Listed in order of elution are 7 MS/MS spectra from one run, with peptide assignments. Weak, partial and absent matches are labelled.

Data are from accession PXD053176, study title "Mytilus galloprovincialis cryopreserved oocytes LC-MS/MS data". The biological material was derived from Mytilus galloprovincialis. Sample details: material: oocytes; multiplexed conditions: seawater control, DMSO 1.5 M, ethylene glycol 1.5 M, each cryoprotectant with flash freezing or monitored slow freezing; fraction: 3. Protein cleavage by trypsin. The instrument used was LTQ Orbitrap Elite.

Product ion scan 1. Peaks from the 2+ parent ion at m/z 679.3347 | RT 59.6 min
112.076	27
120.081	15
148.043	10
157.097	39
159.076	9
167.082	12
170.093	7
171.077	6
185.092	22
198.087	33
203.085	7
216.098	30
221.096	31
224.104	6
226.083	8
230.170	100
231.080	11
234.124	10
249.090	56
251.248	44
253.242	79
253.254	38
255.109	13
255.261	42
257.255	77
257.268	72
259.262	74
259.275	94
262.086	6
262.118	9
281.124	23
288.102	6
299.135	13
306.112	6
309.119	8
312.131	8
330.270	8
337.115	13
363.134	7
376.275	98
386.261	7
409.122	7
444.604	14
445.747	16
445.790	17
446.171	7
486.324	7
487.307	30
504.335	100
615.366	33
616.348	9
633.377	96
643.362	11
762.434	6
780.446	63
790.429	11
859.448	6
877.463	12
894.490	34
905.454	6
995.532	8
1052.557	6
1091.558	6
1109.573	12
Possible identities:
- M[+15.9949]TGGTNFEQK[+229.1629], probability 0.99
Share of listed intensity explained: 50%
Fragment ions: 120.081 -> F immonium; 185.092 -> b2-CH4SO; 198.087 -> TGG-H2O internal; 216.098 -> TGG internal; 221.096 -> a2; 230.170 -> cleaved tag; 231.080 -> b2-H2O; 249.090 -> b2; 288.102 -> b3-H2O; 299.135 -> b4-CH4SO; 306.112 -> b3; 363.134 -> b4; 376.275 -> y1; 446.171 -> b5-H2O; 486.324 -> y2-H2O; 487.307 -> y2-NH3; 504.335 -> y2; 615.366 -> y3-H2O; 616.348 -> y3-NH3; 633.377 -> y3; 762.434 -> y4-H2O; 780.446 -> y4; 877.463 -> y5-NH3; 894.490 -> y5; 995.532 -> y6; 1052.557 -> y7; 1109.573 -> y8

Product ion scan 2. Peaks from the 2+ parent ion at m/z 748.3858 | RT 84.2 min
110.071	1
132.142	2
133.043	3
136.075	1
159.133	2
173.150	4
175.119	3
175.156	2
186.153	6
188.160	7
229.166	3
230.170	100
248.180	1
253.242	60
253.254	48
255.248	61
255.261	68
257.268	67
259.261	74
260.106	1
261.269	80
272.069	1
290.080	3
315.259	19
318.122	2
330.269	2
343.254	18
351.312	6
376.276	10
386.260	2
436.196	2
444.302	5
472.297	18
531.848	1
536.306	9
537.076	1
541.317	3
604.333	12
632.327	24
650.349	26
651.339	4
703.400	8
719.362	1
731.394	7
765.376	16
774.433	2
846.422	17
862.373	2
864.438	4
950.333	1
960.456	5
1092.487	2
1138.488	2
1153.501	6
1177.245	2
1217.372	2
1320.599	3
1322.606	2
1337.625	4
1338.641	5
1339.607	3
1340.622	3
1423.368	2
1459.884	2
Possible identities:
- [+229.1629]-IEC[+57.0215]VN[+0.9840]NC[+57.0215]K[+229.1629], probability 0.99
Share of listed intensity explained: 35%
Fragment ions: 133.043 -> C(cam) immonium; 230.170 -> cleaved tag; 315.259 -> a1; 343.254 -> b1; 376.276 -> y1; 444.302 -> a2; 472.297 -> b2; 536.306 -> y2; 604.333 -> a3; 632.327 -> b3; 650.349 -> y3; 703.400 -> a4; 731.394 -> b4; 765.376 -> y4; 846.422 -> b5; 864.438 -> y5; 960.456 -> b6

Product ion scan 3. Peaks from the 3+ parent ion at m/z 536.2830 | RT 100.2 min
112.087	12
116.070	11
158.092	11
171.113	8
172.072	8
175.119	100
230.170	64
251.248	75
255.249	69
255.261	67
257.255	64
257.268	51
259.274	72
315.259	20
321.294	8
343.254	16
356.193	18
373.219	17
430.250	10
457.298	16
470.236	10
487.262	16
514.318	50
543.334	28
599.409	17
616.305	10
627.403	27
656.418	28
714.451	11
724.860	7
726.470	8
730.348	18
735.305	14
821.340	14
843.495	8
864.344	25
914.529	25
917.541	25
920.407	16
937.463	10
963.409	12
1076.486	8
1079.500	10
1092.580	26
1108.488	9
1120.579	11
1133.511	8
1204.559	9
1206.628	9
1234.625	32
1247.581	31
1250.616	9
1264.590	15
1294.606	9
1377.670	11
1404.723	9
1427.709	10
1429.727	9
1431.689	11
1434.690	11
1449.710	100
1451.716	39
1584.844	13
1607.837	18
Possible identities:
- [+229.1629]-LNGLVENENPTR, carrying a sodium ion in place of a proton (+21.982 Da) at an undetermined site, probability 0.90
Fragment ions: 112.087 -> R-NH3 immonium; 158.092 -> y1-NH3; 175.119 -> y1; 230.170 -> cleaved tag; 315.259 -> a1; 343.254 -> b1; 356.193 -> y3-NH3; 373.219 -> y3; 457.298 -> b2; 470.236 -> y4-NH3; 487.262 -> y4; 514.318 -> b3; 599.409 -> a4; 616.305 -> y5; 627.403 -> b4; 726.470 -> b5; 730.348 -> y6; 864.344 -> y7-NH3; 963.409 -> y8-NH3; 1092.580 -> a8; 1120.579 -> b8; 1133.511 -> y10-NH3; 1206.628 -> a9; 1234.625 -> b9; 1264.590 -> y11

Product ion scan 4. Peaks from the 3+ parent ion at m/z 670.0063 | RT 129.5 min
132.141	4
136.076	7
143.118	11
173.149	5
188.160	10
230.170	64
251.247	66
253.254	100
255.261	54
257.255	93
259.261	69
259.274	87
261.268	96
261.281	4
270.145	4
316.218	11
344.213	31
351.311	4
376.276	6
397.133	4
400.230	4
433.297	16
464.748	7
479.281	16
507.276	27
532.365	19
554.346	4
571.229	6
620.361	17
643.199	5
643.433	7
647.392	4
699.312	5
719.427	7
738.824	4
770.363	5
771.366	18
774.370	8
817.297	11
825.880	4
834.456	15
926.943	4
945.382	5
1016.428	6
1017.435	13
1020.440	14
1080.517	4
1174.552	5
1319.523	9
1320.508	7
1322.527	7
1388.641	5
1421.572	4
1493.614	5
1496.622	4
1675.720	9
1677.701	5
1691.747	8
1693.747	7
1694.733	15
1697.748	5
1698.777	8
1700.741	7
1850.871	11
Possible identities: no reliable match

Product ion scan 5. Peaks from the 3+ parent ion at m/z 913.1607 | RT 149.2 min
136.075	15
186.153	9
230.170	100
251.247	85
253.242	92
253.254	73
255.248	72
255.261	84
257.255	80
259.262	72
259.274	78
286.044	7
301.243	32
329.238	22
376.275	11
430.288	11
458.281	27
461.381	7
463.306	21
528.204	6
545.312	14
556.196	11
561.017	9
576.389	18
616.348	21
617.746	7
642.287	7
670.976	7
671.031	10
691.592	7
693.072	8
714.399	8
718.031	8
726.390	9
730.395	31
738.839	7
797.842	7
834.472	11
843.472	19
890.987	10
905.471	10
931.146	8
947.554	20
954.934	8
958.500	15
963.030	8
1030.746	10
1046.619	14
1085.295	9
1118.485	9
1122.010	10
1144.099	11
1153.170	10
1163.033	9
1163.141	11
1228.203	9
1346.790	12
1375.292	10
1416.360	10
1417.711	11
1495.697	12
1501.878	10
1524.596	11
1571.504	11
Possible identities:
- [+229.1629]-VESANLN[+0.9840]GEDRYIVIEELSK[+229.1629], probability 0.90
Share of listed intensity explained: 29%
Fragment ions: 136.075 -> Y immonium; 230.170 -> cleaved tag; 301.243 -> a1; 329.238 -> b1; 376.275 -> y1; 430.288 -> a2; 458.281 -> b2; 463.306 -> y2; 545.312 -> b3; 576.389 -> y3; 616.348 -> b4; 730.395 -> b5; 834.472 -> y5; 843.472 -> b6; 947.554 -> y6; 958.500 -> b7; 1046.619 -> y7

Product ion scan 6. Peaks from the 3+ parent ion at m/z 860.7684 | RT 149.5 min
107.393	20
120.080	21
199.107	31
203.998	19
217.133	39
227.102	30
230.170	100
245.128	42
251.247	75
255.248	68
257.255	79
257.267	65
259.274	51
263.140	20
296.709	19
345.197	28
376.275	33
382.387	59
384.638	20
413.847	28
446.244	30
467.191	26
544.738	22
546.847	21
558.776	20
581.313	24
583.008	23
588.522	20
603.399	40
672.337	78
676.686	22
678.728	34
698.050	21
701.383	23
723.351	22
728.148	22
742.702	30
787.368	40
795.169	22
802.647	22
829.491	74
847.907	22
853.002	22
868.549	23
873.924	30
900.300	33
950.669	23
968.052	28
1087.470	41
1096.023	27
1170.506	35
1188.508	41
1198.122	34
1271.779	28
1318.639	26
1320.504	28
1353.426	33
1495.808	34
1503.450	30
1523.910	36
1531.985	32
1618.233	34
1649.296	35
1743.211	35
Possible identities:
- [+229.1629]-DTPEN[+0.9840]NADTPFAFTPENIK[+229.1629], probability 0.95
Share of listed intensity explained: 26%
Fragment ions: 120.080 -> F immonium; 230.170 -> cleaved tag; 345.197 -> b1; 376.275 -> y1; 446.244 -> b2; 603.399 -> y3; 672.337 -> b4; 787.368 -> b5; 829.491 -> y5; 1087.470 -> b8; 1170.506 -> b9-H2O; 1188.508 -> b9

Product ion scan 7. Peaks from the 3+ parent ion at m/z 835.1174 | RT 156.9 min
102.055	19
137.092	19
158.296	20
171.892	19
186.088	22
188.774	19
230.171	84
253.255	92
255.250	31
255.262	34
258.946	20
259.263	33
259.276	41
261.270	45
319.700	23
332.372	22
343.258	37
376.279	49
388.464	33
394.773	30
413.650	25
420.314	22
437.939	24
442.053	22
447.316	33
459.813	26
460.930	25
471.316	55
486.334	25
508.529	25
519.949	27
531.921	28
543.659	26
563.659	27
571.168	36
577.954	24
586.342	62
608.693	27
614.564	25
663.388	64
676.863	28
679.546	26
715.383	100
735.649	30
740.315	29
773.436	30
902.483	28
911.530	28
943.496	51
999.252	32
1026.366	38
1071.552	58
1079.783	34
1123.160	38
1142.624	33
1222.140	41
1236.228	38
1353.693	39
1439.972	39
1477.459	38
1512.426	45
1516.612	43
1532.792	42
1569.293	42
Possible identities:
- [+229.1629]-LQN[+0.9840]ELDQVTAQLEQTDAK[+229.1629], probability 0.99
Share of listed intensity explained: 29%
Fragment ions: 102.055 -> E immonium; 230.171 -> cleaved tag; 343.258 -> b1; 376.279 -> y1; 447.316 -> y2; 471.316 -> b2; 586.342 -> b3; 663.388 -> y4; 715.383 -> b4; 773.436 -> y5-H2O; 902.483 -> y6-H2O; 943.496 -> b6; 1071.552 -> b7